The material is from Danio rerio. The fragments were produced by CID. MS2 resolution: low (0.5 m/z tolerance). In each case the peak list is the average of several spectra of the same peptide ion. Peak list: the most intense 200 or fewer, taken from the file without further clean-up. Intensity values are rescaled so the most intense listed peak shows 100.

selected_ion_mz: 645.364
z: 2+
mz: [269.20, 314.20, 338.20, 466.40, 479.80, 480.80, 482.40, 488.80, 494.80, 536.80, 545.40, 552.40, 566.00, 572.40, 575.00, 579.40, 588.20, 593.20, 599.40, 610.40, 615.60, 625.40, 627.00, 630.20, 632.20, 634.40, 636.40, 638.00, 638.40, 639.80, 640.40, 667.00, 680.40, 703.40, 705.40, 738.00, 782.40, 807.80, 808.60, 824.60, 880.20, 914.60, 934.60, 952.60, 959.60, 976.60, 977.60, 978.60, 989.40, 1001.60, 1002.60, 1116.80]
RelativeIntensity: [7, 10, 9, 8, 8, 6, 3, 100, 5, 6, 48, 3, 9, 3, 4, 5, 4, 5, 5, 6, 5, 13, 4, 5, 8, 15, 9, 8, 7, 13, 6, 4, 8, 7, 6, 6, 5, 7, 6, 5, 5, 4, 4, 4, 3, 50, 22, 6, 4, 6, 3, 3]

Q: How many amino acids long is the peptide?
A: Residue count: 11.

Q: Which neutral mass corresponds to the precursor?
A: 1288.713 Da, obtained as 2 × (m/z − 1.00728).

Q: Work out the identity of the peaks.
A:
* 338.20 = y2 +YR
* 466.40 = y3 +Q
* 579.40 = y4 +L
* 680.40 = y5 +T
* 976.60 = y8 +PAQ
* 488.80 = y8++
* 545.40 = y9++ +L
* 314.20 = b3 +SLL
* 482.40 = b5 +PA
* 610.40 = b6 +Q
* 824.60 = b8 +TL
* 952.60 = b9 +Q
* 959.60 = y8-NH3
* 934.60 = b9-H2O
* 636.40 = prec-H2O++
* 977.60 = y8 isotope

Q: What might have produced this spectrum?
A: SLLPAQTLQYR (99%)

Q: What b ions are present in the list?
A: b3, b5, b6, b8 and b9.